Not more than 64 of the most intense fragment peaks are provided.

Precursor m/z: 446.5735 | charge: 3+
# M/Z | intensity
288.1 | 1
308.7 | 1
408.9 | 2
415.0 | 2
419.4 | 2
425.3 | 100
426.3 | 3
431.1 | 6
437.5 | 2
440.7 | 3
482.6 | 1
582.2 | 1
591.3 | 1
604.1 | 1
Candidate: [TMT6plex]-RTEAELSM[Oxidation]R (prob. 0.90)
PTMs: a TMT 6/10/11-plex tag on the N-terminus and oxidation on M8
Calculated mass: 1336.6972 Da
Error: +1.1 ppm
Bond coverage: 0 of 8
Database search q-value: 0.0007
Observed mass: 1336.699 Da
Order not fixed by the main ion series: R1-R9
Peak labels: 440.7 [p-H2O 3+]

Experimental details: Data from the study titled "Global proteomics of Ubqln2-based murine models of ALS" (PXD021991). Organisms in this study: Homo sapiens and Mus musculus. Experimental condition: material: hippocampus; tmt channels: Ubqln2 knockout and wild type littermates mixed; method: TMT10-plex SPS-MS3, Orbitrap Fusion; fraction: 8. enzyme=trypsin. Spectra were acquired by CID fragmentation. Fragment m/z values are accurate only to about 0.5.